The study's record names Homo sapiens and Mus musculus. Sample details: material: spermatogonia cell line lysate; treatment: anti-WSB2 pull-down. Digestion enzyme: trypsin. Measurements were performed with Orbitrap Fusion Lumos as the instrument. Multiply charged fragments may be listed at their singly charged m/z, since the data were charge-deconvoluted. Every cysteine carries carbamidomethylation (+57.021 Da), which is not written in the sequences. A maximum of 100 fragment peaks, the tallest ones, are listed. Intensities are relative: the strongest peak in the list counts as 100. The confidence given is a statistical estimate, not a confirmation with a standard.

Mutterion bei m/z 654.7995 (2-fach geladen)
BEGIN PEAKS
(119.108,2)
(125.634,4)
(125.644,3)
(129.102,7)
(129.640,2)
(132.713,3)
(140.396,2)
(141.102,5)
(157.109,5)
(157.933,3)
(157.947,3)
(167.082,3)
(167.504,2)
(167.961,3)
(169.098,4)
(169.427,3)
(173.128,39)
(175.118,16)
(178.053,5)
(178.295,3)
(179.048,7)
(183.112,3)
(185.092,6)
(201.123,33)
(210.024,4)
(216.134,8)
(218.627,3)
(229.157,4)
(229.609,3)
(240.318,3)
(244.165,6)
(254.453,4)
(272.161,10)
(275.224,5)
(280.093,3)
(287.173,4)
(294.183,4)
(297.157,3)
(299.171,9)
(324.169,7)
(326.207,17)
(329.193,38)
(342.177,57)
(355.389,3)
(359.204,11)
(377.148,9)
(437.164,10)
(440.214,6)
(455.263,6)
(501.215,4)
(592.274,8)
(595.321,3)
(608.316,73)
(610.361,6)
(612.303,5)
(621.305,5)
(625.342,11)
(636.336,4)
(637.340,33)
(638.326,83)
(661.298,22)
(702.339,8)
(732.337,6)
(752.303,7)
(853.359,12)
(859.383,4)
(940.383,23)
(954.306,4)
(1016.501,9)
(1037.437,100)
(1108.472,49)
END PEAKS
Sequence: TVAPSTCSKPTC
P(correct): 99%
Monoisotopic mass: 1307.5850 Da; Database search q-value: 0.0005; Specificity: one end was not made by the enzyme; Residues whose order the peaks leave open: T1-V2, S8-K9
Ion assignments:
* 1037.437 = y9
* 1108.472 = y10
* 173.128 = a2
* 201.123 = b2
* 940.383 = y8
* 661.298 = int(PSTCSK)
* 853.359 = y7
* 272.161 = b3
* 377.148 = y3
* 592.274 = y5
* 752.303 = y6
* 179.048 = y1
* 244.165 = a3
* 280.093 = y2
* 183.112 = b2-H2O